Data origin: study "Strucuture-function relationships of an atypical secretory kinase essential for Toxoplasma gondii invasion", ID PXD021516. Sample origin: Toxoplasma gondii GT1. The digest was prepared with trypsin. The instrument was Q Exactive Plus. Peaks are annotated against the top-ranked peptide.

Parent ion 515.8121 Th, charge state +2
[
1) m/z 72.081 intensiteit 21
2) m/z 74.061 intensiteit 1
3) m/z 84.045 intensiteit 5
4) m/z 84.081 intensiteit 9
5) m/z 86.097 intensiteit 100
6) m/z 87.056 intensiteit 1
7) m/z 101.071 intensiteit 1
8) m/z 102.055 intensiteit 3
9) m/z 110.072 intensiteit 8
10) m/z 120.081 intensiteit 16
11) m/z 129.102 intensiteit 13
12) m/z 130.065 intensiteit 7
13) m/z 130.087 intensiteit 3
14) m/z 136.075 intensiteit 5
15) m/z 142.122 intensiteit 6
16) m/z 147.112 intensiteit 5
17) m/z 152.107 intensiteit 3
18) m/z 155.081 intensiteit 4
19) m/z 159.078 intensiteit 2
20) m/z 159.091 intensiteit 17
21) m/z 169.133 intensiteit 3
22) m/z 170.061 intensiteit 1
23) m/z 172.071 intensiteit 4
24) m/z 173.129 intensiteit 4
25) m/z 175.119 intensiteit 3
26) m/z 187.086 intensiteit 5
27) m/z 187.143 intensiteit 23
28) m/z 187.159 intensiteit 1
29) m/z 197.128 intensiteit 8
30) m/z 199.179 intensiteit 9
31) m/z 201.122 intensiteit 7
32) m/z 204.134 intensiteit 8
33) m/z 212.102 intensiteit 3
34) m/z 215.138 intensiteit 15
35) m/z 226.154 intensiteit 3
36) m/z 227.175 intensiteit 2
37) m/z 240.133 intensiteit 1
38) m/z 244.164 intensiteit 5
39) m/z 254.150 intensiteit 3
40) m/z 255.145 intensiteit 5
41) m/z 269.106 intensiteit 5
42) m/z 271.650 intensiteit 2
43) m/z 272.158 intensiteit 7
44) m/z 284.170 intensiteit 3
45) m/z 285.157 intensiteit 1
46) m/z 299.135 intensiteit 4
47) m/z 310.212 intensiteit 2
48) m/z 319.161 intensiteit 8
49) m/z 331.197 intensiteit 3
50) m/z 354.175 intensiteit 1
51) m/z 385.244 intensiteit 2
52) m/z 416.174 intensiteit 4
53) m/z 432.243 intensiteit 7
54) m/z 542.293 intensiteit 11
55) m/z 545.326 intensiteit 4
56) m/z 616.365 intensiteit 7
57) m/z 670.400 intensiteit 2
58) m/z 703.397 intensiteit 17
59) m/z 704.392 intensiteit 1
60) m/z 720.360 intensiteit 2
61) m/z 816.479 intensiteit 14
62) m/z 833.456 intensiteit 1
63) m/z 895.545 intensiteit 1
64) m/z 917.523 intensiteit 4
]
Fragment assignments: 74.061 = imm(T), 84.045 = imm(E-H2O), 84.081 = imm(K-NH3), 86.097 = imm(L/I), 102.055 = imm(E), 129.102 = y1-H2O+, 130.087 = y1-NH3+, 147.112 = y1+, 187.143 = a2+, 197.128 = b2-H2O+, 199.179 = int LL-CO, 215.138 = b2+, 227.175 = int LL, 310.212 = b3-H2O+, 385.244 = int TLLG, 703.397 = y6+, 816.479 = y7+, 917.523 = y8+
Peptide call: LTLLGEEKK
P(correct): 95%
Could also be: none
Modifications: none
Chemical formula: C46H83N11O15
Calculated monoisotopic mass: 1029.6070 Da
Precursor mass error: +2.6 ppm
Share of listed intensity explained: 51%
Bond coverage: 4 of 8
Protein: Pyruvate phosphate dikinase, pep/pyruvate binding domain-containing protein (TGGT1_290960, S7W4G5)
Observed mass: 1029.610 Da
Residues whose order the peaks leave open: L4-K8